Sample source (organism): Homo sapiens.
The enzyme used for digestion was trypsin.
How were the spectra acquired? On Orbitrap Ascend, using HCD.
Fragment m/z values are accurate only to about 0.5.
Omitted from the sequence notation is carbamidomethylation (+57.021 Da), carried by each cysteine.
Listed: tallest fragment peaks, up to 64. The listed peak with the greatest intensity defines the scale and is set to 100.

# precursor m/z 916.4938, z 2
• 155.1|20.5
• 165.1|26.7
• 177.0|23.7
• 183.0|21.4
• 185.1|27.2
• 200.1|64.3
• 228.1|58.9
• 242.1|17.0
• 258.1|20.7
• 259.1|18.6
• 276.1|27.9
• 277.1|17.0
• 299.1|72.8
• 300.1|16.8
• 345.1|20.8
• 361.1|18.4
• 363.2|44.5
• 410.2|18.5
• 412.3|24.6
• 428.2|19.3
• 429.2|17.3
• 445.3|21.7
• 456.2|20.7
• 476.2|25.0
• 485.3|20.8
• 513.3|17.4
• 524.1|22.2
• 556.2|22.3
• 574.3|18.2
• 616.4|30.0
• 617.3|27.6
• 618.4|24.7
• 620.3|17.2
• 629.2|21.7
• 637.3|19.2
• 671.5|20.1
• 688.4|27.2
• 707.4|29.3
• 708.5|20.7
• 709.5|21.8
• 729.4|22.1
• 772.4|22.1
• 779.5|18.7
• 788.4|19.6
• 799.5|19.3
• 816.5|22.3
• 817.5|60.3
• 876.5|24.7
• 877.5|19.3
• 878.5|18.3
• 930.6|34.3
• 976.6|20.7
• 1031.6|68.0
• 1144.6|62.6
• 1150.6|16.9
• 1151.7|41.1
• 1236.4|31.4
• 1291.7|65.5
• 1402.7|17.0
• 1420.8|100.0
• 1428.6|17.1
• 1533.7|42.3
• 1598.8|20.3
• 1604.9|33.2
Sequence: NIAIEFLTLENEIFR(+10) (99%)
Mods: a heavy SILAC label on R15; Theoretical neutral mass: 1830.9755 Da; Precursor error: -1.3 ppm; Matched intensity: 49%; Protein: Structural maintenance of chromosomes protein 4 (SMC4, Q9NTJ3); Position in protein: 303-317; Measured neutral mass: 1830.973 Da
Interpreted peaks: 185.1 (y1 +R(+10)), 445.3 (y3 +IF), 574.3 (y4 +E), 817.5 (y6 +EN), 930.6 (y7 +L), 1031.6 (y8 +T), 1144.6 (y9 +L), 1291.7 (y10 +F), 1420.8 (y11 +E), 1533.7 (y12 +I), 1604.9 (y13 +A), 228.1 (b2 +NI), 299.1 (b3 +A), 412.3 (b4 +I), 428.2 (y3-NH3), 556.2 (y4-H2O), 799.5 (y6-H2O), 1402.7 (y11-H2O), 200.1 (a2), 513.3 (a5), 671.5 (b6-NH3 or y5-NH3), 688.4 (y5 or b6)